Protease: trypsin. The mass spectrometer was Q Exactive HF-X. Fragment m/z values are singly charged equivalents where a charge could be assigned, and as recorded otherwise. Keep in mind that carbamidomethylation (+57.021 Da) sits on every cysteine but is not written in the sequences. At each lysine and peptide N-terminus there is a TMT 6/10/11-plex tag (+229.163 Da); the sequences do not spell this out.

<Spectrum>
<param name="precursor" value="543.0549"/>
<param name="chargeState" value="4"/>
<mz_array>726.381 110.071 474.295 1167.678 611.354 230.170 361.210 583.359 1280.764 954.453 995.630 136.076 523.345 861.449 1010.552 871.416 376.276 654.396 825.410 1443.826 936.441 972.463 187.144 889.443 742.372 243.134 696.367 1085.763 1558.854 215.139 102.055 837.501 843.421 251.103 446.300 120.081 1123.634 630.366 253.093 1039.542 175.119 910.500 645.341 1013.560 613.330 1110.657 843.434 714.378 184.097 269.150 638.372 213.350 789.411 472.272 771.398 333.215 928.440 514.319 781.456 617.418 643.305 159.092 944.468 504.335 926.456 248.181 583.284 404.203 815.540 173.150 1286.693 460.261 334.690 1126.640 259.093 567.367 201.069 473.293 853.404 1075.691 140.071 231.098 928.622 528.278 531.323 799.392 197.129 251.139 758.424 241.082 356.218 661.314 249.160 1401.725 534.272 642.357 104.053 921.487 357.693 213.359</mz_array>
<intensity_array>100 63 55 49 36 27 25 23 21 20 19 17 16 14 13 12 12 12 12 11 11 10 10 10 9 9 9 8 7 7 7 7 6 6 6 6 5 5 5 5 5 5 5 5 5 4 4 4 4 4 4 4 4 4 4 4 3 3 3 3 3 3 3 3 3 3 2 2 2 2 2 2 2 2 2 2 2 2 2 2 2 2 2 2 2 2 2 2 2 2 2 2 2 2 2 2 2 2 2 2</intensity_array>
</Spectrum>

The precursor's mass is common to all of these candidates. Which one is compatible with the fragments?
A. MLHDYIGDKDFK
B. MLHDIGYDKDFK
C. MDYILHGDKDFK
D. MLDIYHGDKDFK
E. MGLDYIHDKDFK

Candidate A.

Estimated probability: 0.99
What each peak is: 104.053 [immonium M]; 110.071 [immonium H]; 120.081 [immonium F]; 136.076 [immonium Y]; 230.170 [intact tag]; 253.093 [internal HD]; 333.215 [a1]; 361.210 [b1]; 376.276 [y1]; 446.300 [a2]; 473.293 [internal DK]; 474.295 [b2]; 523.345 [y2]; 583.359 [a3]; 611.354 [b3]; 638.372 [y3]; 645.341 [internal GDKD]; 726.381 [b4]; 861.449 [a5]; 889.443 [b5]; 995.630 [y4]; 1110.657 [y5]; 1167.678 [y6]; 1280.764 [y7]; 1443.826 [y8]; 1558.854 [y9]